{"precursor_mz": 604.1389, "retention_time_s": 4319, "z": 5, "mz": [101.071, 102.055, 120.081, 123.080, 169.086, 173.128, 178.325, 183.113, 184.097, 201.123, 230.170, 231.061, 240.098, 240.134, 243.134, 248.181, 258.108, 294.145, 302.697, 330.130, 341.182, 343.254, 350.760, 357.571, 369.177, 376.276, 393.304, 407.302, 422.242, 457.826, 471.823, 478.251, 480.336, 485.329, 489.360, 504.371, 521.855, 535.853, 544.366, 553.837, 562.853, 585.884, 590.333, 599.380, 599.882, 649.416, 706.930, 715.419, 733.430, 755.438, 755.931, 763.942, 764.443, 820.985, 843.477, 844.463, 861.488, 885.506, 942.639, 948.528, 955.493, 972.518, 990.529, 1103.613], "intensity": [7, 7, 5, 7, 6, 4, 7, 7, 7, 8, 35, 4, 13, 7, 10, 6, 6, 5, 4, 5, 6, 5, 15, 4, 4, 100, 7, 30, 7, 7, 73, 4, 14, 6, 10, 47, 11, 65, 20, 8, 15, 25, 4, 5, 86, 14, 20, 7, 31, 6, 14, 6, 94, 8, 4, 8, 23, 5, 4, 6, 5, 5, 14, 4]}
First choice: [TMT6plex]-IK[TMT6plex]LEQQVDDLEGSLEQEK[Succinyl]K[TMT6plex] [0.85]
Modifications: a TMT 6/10/11-plex tag on the N-terminus, a TMT 6/10/11-plex tag on K2, succinylation on K18 and a TMT 6/10/11-plex tag on K19; Theoretical neutral mass: 3015.6584 Da; Precursor error: -0.1 ppm; Bonds covered: 17 of 18; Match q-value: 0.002; Precursor neutral mass: 3015.658 Da
Peaks accounted for:
376.28,y1
302.70,y2++
733.43,y3
861.49,y4
990.53,y5
1103.61,y6
343.25,b1
350.76,b2++
407.30,b3++
942.64,b4
471.82,b4++
535.85,b5++
599.88,b6++
649.42,b7++
706.93,b8++
764.44,b9++
820.99,b10++
885.51,b11++
715.42,y3-H2O
843.48,y4-H2O
844.46,y4-NH3
422.24,y4-H2O++
972.52,y5-H2O
755.44,b9-H2O++
755.93,b9-NH3++
948.53,b13-H2O++
173.13,int. SL-CO
183.11,int. SL-H2O
201.12,int. SL
231.06,int. DD
240.10,int. EQ-H2O
243.13,int. LE
258.11,int. EQ
330.13,int. VDD
101.07,Q immonium
102.06,E immonium
230.17,cleaved tag

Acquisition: Species of origin: Mus musculus. Recorded for this sample: strain: C57BL/6J; material: quadriceps muscle; extract: TiO2 phosphopeptide enrichment (acetyl-lysine flow-through); sex: male; mixed groups: young, aged, aged + Corylin, pooled reference. Protein cleavage by trypsin. The instrument in this experiment was Orbitrap Fusion Lumos.